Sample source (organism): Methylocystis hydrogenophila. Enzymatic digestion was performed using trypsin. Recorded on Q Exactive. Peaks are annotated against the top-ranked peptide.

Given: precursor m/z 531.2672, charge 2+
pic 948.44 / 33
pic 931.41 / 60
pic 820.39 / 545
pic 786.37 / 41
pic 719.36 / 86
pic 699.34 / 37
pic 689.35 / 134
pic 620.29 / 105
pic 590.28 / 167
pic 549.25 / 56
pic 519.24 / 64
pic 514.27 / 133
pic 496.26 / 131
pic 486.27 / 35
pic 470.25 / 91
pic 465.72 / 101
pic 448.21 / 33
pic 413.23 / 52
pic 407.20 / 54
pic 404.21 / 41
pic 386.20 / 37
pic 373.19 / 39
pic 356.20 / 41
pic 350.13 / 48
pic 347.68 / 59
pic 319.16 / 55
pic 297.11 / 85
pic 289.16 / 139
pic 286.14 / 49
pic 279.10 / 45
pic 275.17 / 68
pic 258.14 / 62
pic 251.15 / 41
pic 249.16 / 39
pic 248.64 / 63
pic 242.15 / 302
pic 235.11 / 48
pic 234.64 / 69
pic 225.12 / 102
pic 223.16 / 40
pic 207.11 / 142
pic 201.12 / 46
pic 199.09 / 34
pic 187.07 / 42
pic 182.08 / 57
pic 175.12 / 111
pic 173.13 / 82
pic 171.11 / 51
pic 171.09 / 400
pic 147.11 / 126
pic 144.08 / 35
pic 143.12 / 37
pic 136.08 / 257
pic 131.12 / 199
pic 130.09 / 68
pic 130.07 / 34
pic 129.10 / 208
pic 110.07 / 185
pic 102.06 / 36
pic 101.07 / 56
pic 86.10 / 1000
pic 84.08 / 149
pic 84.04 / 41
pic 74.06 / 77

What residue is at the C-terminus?
Lysine, i.e. K.

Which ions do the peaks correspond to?
y1 (147.11), y2 (275.17), y3 (404.21), y4 (519.24), y5 (590.28), y6 (689.35), y7 (820.39), y8 (948.44), b2 (242.15), b3 (373.19), y1-H2O (129.10), y1-NH3 (130.09), y2-NH3 (258.14), y3-H2O (386.20), y8-NH3 (931.41), y8-H2O^2 (465.72), b2-NH3 (225.12), int(VA-CO) (143.12), int(VA) (171.11), int(AD) (187.07), int(VAD) (286.14), imm. E-H2O (84.04), imm. K-NH3 (84.08), imm. L/I (86.10), imm. Q (101.07), imm. E (102.06)

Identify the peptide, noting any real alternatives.
IQMVADEQK 99%